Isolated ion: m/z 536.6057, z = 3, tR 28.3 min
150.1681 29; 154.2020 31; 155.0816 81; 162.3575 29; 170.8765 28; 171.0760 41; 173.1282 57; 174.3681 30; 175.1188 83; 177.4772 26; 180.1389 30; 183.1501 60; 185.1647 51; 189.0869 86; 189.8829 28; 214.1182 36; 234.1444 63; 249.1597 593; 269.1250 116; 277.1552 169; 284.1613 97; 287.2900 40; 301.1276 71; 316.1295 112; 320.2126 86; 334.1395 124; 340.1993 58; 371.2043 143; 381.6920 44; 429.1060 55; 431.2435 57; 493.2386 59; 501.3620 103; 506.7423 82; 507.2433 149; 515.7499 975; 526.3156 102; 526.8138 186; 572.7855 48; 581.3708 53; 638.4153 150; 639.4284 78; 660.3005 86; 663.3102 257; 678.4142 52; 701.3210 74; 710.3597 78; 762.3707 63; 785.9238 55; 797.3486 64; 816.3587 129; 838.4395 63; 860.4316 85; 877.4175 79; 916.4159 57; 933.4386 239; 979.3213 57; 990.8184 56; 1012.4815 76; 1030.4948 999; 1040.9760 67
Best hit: LYTSIPGNVEYHSK
Assignment confidence: 0.99
Elemental formula: C73H110N18O23
Theoretical neutral mass: 1606.7991 Da
Precursor error: -2.4 ppm
Intensity explained: 62%
Ions assigned:
mz,ion
1030.4948,y9
515.7499,y9²⁺
249.1597,a2
663.3102,y5
933.4386,y8
277.1552,b2
507.2433,y9-NH3²⁺
371.2043,y3
269.1250,internal-PGN
660.3005,internal-PGNVEY
189.0869,internal-TS
506.7423,y9-H2O²⁺
155.0816,internal-PG
1012.4815,y9-H2O
301.1276,internal-YH
234.1444,y2
762.3707,y6
916.4159,y8-NH3
381.6920,y6²⁺
171.0760,internal-TS-H2O
214.1182,internal-NV

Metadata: The sample originates from Arabidopsis thaliana. Experimental condition: strain: PSB-D; material: cell suspension culture. The sample was digested using trypsin. MS instrument: Q Exactive.